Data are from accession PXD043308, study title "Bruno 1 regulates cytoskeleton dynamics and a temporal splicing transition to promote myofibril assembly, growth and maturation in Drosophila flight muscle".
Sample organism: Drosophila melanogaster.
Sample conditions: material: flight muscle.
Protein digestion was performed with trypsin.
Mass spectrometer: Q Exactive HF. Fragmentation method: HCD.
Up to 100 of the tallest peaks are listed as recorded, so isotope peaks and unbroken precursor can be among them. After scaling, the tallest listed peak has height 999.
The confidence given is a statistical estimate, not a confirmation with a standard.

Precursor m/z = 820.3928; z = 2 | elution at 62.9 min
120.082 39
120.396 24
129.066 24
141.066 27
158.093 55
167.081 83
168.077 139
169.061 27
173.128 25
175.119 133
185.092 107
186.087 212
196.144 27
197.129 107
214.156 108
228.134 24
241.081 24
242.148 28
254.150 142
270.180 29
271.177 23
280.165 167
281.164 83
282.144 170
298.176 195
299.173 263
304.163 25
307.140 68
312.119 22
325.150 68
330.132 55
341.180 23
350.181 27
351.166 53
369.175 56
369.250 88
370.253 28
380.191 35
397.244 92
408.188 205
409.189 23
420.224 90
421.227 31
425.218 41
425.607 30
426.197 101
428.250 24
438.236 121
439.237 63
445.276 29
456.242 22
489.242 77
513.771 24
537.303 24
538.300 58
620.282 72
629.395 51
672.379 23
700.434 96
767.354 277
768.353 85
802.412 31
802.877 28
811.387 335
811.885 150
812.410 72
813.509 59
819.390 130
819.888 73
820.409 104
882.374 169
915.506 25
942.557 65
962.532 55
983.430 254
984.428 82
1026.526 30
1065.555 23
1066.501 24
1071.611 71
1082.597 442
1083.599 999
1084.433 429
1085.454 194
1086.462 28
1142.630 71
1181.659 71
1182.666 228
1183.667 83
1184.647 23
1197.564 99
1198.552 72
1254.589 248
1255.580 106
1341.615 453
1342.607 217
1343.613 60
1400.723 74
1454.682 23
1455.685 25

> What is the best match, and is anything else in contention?
1. QGISGLTTDFMNAER (confidence 0.99)

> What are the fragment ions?
120.08 (imm. F) | 158.09 (a_2) | 168.08 (b_2-H2O) | 169.06 (b_2-NH3) | 175.12 (y_1) | 186.09 (b_2) | 271.18 (a_3) | 281.16 (b_3-H2O) | 282.14 (b_3-NH3) | 299.17 (b_3) | 304.16 (y_2) | 369.18 (b_4-NH3) | 425.22 (b_5-H2O) | 426.20 (b_5-NH3) | 489.24 (y_4) | 538.30 (b_6-H2O) | 620.28 (y_5) | 767.35 (y_6) | 768.35 (y_6 13C) | 811.39 (precursor-H2O²⁺) | 811.89 (precursor-H2O²⁺ 13C) | 882.37 (y_7) | 983.43 (y_8) | 984.43 (y_8 13C) | 1197.56 (y_10) | 1254.59 (y_11) | 1341.62 (y_12) | 1342.61 (y_12 13C) | 1343.61 (y_12 13C2) | 1454.68 (y_13) | 1455.69 (y_13 13C)

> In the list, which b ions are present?
b2 and b3.

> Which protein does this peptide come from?
Reticulon-like protein (Rtnl1, E1JHT6), residues 108 to 122.

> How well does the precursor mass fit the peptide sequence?
The calculated m/z is 820.3909, so the error is +2.4 ppm.

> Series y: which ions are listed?
y1, y2, y4, y5, y6, y7, y8, y10, y11, y12 and y13.